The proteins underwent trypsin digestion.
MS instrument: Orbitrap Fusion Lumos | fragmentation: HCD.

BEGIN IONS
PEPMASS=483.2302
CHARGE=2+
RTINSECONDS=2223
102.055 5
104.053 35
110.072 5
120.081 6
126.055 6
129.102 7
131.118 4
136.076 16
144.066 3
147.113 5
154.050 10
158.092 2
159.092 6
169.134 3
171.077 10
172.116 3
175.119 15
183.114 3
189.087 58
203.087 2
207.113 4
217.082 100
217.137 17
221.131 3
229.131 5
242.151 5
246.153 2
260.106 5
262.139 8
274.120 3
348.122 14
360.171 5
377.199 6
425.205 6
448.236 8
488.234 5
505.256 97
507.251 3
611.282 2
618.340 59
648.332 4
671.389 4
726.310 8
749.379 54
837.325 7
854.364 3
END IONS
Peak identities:
| m/z | ion |
|---|---|
| 217.082 | b2+ |
| 505.256 | y5+ |
| 618.340 | y6+ |
| 189.087 | a2+ |
| 749.379 | y7+ |
| 104.053 | immonium M |
| 175.119 | y1+ |
| 348.122 | b3+ |
| 448.236 | y4+ |
| 377.199 | y3+ |
| 229.131 | y2-NH3+ |
| 102.055 | immonium E |
| 242.151 | int. LGA |
| 488.234 | y5-NH3+ |
| 360.171 | y3-NH3+ |
| 260.106 | int. GAM |
| 158.092 | y1-NH3+ |
| 246.153 | y2+ |
Sequence: SEMLGAMAR
Certainty: very strong
Mods: none
Elemental formula: C38H68N12O13S2
Calculated monoisotopic mass: 964.4470 Da
Intensity explained: 75%
Bonds covered: 7 of 8
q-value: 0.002
Measured neutral mass: 964.446 Da